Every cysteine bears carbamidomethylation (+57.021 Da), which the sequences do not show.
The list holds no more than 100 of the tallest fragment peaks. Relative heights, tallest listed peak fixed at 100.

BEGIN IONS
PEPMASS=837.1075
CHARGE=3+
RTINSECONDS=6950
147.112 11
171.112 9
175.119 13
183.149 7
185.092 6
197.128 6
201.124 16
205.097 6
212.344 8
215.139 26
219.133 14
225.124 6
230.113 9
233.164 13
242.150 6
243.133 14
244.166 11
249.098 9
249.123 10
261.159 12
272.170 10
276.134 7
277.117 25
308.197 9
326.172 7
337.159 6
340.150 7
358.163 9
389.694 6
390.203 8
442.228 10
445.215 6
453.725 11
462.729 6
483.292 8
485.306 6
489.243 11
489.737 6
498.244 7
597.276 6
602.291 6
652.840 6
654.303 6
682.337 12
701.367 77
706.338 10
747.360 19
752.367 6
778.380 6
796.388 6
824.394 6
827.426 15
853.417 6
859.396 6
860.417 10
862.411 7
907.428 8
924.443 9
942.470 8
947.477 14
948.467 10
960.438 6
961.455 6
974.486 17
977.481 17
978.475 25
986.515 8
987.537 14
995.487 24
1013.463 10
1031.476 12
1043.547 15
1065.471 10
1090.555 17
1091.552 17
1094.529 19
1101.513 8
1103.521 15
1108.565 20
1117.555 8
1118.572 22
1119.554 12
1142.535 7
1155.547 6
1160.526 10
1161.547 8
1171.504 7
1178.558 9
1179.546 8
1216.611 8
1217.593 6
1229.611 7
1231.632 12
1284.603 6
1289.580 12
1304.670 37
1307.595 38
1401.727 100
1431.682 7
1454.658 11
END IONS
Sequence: QHASLTGTQALPPLFSLGYHQSR, probability 0.99
Modifications: none; Elemental formula: C112H173N33O33; Theoretical neutral mass: 2508.2874 Da; Precursor error: +5.3 ppm; Matched intensity: 50%; Cleavages seen: 12 of 22; Precursor neutral mass: 2508.301 Da; Residues the ladder does not order: Q1-A3, L5-T8, P13-L14, S16-L17, G18-H20, Q21-S22
Matched peaks: 171.11 is internal-LG, 175.12 is y1, 197.13 is internal-LT-18, 201.12 is internal-SL, 215.14 is internal-LT, 230.11 is internal-TQ, 233.16 is internal-LF-28, 249.10 is b2-17, 261.16 is internal-LF, 308.20 is internal-LPP, 337.16 is b3, 389.69 is b8-18^2+, 390.20 is y3, 453.73 is b9-18^2+, 462.73 is b9^2+, 489.24 is b10-18^2+, 489.74 is b10-17^2+, 498.24 is b10^2+, 652.84 is y11^2+, 701.37 is y12^2+, 747.36 is y6, 778.38 is b8-18, 796.39 is b8, 907.43 is b9-17, 924.44 is b9, 947.48 is y8, 977.48 is b10-18, 978.48 is b10-17, 995.49 is b10, 1043.55 is y19^2+, 1090.56 is b11-18, 1091.55 is b11-17, 1094.53 is y9, 1108.57 is b11, 1304.67 is y11, 1401.73 is y12

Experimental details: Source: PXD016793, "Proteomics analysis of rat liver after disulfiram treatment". Sampled organism(s): Rattus norvegicus. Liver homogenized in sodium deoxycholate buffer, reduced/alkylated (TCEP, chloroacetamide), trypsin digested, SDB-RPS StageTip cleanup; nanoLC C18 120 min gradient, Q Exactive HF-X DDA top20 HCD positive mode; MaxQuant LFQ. Cleavage enzyme: trypsin. The experiment used HCD for fragmentation.